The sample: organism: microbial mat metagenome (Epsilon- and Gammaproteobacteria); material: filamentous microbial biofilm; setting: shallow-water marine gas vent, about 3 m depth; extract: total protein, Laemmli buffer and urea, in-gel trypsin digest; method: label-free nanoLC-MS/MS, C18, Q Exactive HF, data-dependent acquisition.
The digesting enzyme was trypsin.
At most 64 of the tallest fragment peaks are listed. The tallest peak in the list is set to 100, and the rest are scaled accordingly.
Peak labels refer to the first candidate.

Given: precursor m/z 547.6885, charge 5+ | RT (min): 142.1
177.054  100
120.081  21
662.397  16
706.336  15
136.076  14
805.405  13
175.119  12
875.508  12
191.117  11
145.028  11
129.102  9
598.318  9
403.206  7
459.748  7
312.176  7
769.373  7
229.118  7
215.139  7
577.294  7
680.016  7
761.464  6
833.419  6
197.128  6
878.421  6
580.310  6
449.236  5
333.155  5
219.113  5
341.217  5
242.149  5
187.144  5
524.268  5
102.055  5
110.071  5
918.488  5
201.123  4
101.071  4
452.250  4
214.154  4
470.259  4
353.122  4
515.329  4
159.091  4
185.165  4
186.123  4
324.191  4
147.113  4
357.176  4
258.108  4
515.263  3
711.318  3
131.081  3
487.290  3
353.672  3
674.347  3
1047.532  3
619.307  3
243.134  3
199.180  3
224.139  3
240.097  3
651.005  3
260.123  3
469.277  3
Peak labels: {"175.119": "y1 +R", "312.176": "y2 +H", "449.236": "y3 +H", "577.294": "y4 +Q", "706.336": "y5 +E", "353.672": "y5²⁺", "805.405": "y6 +V", "403.206": "y6²⁺", "918.488": "y7 +I", "459.748": "y7²⁺", "1047.532": "y8 +E", "524.268": "y8²⁺", "769.373": "y12²⁺", "833.419": "y13²⁺ +K", "651.005": "y16³⁺ +ATL", "680.016": "y17³⁺ +S", "242.149": "b2 +QL", "341.217": "b3 +V", "470.259": "b4 +E", "598.318": "b5 +Q", "515.263": "y8-H2O²⁺", "224.139": "b2-H2O", "324.191": "b3-NH3", "452.250": "b4-H2O", "580.310": "b5-H2O", "101.071": "a1", "214.154": "a2", "260.123": "int. SAT", "357.176": "int. VEQ", "102.055": "immonium E", "110.071": "immonium H", "120.081": "immonium F"}
Peptide: QLVEQVSATLKDFDIEIVEQHHR, probability 99%
Modifications: none
Calculated mass: 2733.4086 Da
Precursor mass error: -0.9 ppm
Measured neutral mass: 2733.406 Da
Stretches of unproven order: Q1-L2, A8-L10, D12-I15